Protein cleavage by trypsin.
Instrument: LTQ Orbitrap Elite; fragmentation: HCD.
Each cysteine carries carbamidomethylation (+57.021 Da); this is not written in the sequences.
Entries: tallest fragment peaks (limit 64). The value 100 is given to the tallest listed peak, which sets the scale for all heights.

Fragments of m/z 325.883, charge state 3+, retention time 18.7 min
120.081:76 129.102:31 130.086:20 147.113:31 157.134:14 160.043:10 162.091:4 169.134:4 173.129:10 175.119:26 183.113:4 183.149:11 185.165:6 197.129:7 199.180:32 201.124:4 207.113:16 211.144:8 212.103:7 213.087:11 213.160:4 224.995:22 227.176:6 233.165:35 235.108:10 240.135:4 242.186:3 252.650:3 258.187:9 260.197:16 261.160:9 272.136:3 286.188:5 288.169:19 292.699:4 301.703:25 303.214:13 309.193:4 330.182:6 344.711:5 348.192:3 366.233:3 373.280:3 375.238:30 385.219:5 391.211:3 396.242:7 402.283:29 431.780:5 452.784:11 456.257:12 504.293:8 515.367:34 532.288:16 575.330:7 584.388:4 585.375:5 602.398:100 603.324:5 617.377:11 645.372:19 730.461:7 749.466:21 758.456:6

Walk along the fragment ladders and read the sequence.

Precursor at m/z 325.883 and 3+, hence neutral mass 974.627 Da.

y-ion series, C-terminus onward, starting at 19.018 (water plus a proton):
y1 175.119: +156.101 = R
y2 303.214: +128.095 = K
y3 402.283: +99.069 = V
y4 515.367: +113.084 = L/I
y5 602.398: +87.031 = S
y6 749.466: +147.068 = F
Last y ion to whole peptide (MH+): 226.17 = tentatively L/I + L/I

Putting the steps together: <226.17>FSLVKR. This is not a full sequence. Leu and Ile weigh the same, so both are written L.

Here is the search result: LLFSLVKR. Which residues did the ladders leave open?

226.17: LL, 226.168 by calculation
Calculated mass 974.628 Da; observed 974.627 Da.

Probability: 0.99
Fragment matches:
120.081	imm F
173.129	SL-CO internal
175.119	y_1
183.113	SL-H2O internal
185.165	LV-CO internal
199.180	a_2
201.124	SL internal
207.113	FS-CO internal
213.160	LV internal
227.176	b_2
233.165	LF-CO internal
235.108	FS internal
258.187	y_4++
261.160	LF internal
286.188	y_2-NH3
292.699	y_5-H2O++
301.703	y_5++
303.214	y_2
330.182	LFS-H2O internal
348.192	LFS internal
366.233	y_6-H2O++
375.238	y_6++
402.283	y_3
431.780	y_7++
515.367	y_4
584.388	y_5-H2O
585.375	y_5-NH3
602.398	y_5
749.466	y_6